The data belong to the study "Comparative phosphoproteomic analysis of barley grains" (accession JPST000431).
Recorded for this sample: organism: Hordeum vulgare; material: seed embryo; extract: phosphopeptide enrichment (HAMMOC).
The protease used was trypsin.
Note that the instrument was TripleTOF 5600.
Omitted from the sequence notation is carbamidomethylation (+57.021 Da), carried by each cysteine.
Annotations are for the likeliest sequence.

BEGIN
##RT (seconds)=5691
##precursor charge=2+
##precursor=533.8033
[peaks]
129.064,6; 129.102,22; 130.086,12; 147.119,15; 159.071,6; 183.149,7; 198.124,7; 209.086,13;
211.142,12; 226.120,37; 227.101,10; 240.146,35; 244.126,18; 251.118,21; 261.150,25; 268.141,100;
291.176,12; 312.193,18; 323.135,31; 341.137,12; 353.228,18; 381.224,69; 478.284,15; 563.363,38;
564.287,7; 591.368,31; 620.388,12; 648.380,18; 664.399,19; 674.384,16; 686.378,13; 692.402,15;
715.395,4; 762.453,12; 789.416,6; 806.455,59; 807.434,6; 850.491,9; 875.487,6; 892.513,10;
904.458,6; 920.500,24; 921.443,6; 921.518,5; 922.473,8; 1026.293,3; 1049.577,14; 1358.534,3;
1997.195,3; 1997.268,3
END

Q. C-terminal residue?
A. Lysine [K].

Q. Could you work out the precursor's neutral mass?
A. Applying (m/z − 1.00728) × 2 yields 1065.592 Da.

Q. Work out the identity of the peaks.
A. 129.102 y1-H2O, 130.086 y1-NH3, 240.146 a2, 244.126 y2-NH3, 251.118 b2-NH3, 268.141 b2, 312.193 internal-PLT, 353.228 a3, 381.224 b3, 478.284 b4, 591.368 b5, 686.378 y6, 692.402 b6, 789.416 b7-NH3, 806.455 b7, 920.500 b8

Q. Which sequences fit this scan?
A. (pyro)-QRIPLTNNK [0.99]

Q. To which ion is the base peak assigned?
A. The peak at m/z 268.141 comes from b2, that is, the first 2 residues (QR), charge 1+.